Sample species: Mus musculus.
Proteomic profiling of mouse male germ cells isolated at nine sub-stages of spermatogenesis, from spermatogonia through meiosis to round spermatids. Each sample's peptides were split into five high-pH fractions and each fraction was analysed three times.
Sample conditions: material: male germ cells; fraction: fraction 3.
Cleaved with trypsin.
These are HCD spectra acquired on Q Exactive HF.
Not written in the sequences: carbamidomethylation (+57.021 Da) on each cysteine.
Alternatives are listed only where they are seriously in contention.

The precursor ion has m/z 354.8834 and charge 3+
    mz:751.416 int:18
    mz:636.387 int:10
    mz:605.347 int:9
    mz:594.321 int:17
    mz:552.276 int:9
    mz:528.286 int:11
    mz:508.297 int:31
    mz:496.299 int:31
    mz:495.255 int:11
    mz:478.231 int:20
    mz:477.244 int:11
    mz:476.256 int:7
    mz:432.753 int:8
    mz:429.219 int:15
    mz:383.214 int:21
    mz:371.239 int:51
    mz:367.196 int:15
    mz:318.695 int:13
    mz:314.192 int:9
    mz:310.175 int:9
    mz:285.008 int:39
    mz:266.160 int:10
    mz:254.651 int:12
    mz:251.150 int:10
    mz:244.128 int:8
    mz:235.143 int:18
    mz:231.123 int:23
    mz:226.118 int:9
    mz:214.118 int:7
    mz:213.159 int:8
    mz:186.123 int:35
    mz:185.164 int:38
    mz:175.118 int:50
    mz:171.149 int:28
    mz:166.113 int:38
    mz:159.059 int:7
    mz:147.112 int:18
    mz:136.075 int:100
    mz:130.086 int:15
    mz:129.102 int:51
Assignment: VVIDKHPVR
Reliability: 99%
PTMs: none | Elemental formula: C48H83N15O12 | Calculated monoisotopic mass: 1061.6346 Da | Mass error: -5.8 ppm | Explained intensity: 30% | Bonds covered: 6 of 8 | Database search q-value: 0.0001 | Observed mass: 1061.628 Da
Explained peaks: y1 at 175.118; y3 at 371.239; y3^2+ at 186.123; y4 at 508.297; y4^2+ at 254.651; y5 at 636.387; y5^2+ at 318.695; y6 at 751.416; y7^2+ at 432.753; a2 at 171.149